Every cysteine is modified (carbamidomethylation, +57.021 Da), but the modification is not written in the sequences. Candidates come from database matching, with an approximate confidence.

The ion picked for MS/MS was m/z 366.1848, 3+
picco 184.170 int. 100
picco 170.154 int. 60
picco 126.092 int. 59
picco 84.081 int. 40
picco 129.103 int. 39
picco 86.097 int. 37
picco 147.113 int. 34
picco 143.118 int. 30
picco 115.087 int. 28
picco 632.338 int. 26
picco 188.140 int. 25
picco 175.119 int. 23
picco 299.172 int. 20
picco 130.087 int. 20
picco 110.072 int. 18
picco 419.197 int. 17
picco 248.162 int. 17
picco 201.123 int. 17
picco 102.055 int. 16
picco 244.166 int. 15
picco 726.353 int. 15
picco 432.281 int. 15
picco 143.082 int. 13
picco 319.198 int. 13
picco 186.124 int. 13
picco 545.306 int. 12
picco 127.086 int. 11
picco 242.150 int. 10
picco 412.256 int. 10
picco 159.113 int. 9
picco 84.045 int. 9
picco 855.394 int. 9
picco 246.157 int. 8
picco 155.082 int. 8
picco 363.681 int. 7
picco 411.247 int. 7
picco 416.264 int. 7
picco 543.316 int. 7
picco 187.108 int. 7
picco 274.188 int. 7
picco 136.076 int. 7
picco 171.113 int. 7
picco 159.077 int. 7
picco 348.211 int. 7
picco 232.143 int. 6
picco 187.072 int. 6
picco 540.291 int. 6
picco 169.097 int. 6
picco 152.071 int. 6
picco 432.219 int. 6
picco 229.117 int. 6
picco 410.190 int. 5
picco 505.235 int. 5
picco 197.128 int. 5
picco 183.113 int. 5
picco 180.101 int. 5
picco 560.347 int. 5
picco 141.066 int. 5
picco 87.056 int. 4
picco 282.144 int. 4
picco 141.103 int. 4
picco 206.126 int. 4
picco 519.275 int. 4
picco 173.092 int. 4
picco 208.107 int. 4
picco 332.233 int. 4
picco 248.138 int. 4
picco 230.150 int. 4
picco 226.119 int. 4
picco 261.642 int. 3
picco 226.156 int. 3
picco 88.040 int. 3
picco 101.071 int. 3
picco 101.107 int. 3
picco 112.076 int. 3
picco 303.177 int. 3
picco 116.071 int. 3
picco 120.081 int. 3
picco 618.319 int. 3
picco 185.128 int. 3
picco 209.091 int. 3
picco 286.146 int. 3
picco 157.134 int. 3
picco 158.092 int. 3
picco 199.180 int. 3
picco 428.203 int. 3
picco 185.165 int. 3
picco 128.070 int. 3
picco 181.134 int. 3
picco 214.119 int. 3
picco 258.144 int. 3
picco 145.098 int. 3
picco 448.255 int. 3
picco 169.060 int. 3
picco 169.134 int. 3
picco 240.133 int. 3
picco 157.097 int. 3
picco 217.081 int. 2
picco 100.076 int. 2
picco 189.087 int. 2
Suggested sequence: AAVEGEEHVR
Match confidence: 99%
Next best: nothing close
Modifications: none
Elemental formula: C45H73N15O17
Calculated mass: 1095.5309 Da
Precursor error: +1.5 ppm
Share of listed intensity explained: 19%
Cleavages seen: 7 of 9
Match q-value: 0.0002
Order taken from the database: G5-E6
Identified fragments:
y(1): 175.119
y(2): 274.188
y(3): 411.247
y(3)^2: 206.126
y(4): 540.291
y(6): 726.353
y(6)^2: 363.681
y(7): 855.394
y(7)^2: 428.203
b(2): 143.082
b(3): 242.150
y(1)-17: 158.092
y(4)-18^2: 261.642
y(7)-18^2: 419.197
a(2): 115.087
immonium E-18: 84.045
immonium E: 102.055
immonium H: 110.072

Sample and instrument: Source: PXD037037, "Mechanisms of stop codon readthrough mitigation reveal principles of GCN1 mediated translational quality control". The study's record names Caenorhabditis elegans and Homo sapiens. Digestion: trypsin. Measured on Q Exactive HF (HCD).